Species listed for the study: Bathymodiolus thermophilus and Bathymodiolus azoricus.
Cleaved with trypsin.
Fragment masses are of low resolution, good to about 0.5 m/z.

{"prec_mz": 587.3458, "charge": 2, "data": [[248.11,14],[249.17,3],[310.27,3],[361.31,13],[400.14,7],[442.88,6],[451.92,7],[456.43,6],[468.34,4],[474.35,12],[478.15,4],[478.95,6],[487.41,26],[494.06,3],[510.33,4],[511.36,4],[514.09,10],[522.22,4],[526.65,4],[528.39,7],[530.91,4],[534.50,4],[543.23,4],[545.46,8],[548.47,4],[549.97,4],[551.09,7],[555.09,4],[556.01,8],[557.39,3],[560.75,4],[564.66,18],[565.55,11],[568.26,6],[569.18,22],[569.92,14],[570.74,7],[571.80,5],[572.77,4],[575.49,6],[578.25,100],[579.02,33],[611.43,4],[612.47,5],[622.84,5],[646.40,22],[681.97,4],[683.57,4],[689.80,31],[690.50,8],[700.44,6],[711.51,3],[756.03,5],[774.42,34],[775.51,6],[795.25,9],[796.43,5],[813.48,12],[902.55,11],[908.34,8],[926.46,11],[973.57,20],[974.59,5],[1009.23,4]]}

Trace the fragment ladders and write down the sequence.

Precursor m/z 587.3458, charge 2+, neutral mass 1172.677 Da.

With water plus a proton (19.018) as the starting point, the y ladder from the C-terminus reads:
y2 248.11: +229.09 = a gap, perhaps D + N, or K/Q + T
y3 361.31: +113.20 = L/I
y4 474.35: +113.04 = L/I
y5 545.46: +71.11 = A
y6 646.40: +100.94 = T
y7 774.42: +128.02 = K/Q
y8 902.55: +128.13 = K/Q
y9 973.57: +71.02 = A
From the final y ion to the full peptide (MH+): 200.11 = a gap, perhaps A + E, or C + P, or L/I + S, or T + V

The b ladder begins at 1.007 (a proton) and is read from the N-terminus:
b ion 400.14: +399.13 = a gap of unknown composition
b ion 700.44: +300.30 = a gap, perhaps H + Y, or N + W
b ion 813.48: +113.04 = L/I
b ion 926.46: +112.98 = L/I
Whole peptide (MH+, less water) minus the last b ion: 229.21 = a gap, perhaps D + N, or K/Q + T

These steps get as far as [200.11]A(K/Q)(K/Q)TALL[229.09], leaving the gaps open. L = Leu or Ile.

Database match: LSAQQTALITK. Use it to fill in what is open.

Gap 200.11 -> LS (200.116)
Gap 229.09 -> TK (229.143)
The peptide's calculated mass is 1172.676 Da.

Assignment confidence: secure
Fragment ions: y2 = 248.11, y3 = 361.31, b4 = 400.14, y4 = 474.35, y9²⁺ = 487.41, b5-H2O = 510.33, b5-NH3 = 511.36, y5 = 545.46, precursor-H2O²⁺ = 578.25, b6-H2O = 611.43, y6 = 646.40, b7 = 700.44, y7 = 774.42, y7+i = 775.51, b8-H2O = 795.25, b8 = 813.48, y8 = 902.55, b9-H2O = 908.34, b9 = 926.46, y9 = 973.57, y9+i = 974.59